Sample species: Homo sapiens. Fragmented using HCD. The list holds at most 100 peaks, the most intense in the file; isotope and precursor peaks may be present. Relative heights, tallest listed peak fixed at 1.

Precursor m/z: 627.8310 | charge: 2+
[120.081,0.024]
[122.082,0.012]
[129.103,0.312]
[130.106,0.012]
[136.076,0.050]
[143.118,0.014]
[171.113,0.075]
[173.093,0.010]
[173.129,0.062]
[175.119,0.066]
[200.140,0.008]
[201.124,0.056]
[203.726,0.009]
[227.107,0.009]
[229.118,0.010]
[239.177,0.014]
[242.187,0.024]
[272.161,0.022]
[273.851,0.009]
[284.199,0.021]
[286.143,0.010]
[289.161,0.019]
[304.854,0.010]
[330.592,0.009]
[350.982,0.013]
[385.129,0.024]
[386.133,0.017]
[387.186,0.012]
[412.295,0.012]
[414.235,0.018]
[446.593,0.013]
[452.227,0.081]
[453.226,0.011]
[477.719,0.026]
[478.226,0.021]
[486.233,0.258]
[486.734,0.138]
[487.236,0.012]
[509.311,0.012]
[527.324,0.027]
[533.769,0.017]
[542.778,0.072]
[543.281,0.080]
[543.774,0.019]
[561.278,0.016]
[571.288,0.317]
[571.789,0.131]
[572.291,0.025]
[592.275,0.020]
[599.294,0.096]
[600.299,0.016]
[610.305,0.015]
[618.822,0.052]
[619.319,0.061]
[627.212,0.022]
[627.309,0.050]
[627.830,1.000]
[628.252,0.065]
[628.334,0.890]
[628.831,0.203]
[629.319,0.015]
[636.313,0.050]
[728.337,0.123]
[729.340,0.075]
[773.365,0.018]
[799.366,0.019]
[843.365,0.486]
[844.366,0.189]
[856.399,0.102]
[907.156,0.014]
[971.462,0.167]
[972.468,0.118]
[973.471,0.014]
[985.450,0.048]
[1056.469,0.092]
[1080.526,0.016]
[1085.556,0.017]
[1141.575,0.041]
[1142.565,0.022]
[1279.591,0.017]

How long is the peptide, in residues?
Its length is 10 residues.

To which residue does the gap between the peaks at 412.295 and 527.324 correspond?
The difference is 115.029, which corresponds to aspartate (D), residue mass 115.027.

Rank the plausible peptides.
IGLKDEFYNR
Chance of being right: 99%

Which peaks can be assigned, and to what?
imm(F) at 120.081 | imm(Y) at 136.076 | a2+ at 143.118 | b2+ at 171.113 | y1+ at 175.119 | int. LK at 242.187 | b3+ at 284.199 | y2+ at 289.161 | b4+ at 412.295 | int. GLKD at 414.235 | y3+ at 452.227 | y3+ isotope at 453.226 | y7-NH3++ at 477.719 | y7++ at 486.233 | y7++ isotope at 486.734 | y7++ 2nd isotope at 487.236 | b5-H2O+ at 509.311 | b5+ at 527.324 | y8-H2O++ at 533.769 | y8++ at 542.778 | y8++ isotope at 543.281 | y9++ at 571.288 | y9++ isotope at 571.789 | y9++ 2nd isotope at 572.291 | y4+ at 599.294 | y4+ isotope at 600.299 | prec-H2O++ at 618.822 | prec-NH3++ at 619.319 | prec++ at 627.830 | prec++ isotope at 628.334 | prec++ 2nd isotope at 628.831 | y5+ at 728.337 | y5+ isotope at 729.340 | y6+ at 843.365 | y6+ isotope at 844.366 | y7+ at 971.462 | y7+ isotope at 972.468 | y7+ 2nd isotope at 973.471 | b9+ at 1080.526 | y9+ at 1141.575

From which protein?
Serine/threonine-protein phosphatase 4 regulatory subunit 3A (PPP4R3A, Q6IN85), residues 563 to 572; number of other genes with the same peptide: 1.